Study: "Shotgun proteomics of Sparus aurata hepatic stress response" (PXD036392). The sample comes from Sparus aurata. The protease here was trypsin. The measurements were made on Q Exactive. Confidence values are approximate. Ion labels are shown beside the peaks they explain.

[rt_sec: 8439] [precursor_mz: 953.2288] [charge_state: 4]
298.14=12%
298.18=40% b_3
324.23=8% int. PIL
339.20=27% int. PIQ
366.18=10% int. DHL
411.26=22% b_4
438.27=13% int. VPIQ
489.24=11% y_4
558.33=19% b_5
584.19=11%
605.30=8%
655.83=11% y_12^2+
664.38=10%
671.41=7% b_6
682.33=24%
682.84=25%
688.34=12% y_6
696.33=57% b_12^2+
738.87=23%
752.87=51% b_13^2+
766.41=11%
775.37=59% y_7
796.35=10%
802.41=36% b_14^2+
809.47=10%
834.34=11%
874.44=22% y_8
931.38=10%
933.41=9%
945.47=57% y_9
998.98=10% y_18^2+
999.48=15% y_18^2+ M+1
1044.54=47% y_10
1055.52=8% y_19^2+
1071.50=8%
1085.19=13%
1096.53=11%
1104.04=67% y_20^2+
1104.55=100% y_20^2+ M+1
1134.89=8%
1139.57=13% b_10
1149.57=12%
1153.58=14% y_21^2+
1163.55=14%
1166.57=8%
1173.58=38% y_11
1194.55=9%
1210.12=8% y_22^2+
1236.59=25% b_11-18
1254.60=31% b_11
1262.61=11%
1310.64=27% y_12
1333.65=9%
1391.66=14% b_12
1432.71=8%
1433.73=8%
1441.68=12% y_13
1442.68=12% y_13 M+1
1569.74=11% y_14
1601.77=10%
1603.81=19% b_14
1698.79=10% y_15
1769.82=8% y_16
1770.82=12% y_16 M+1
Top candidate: SPILFLHSEDDHLVPIQVAEQMHEVAVSAQNAER
Match probability: 99%
Elemental formula: C166H261N47O54S | Monoisotopic mass: 3808.8843 Da | Precursor mass error: +0.5 ppm | Explained intensity: 76% | Order taken from the database: S1-I3, H7-D10, Q17-V18, A29-Q30, N31-R34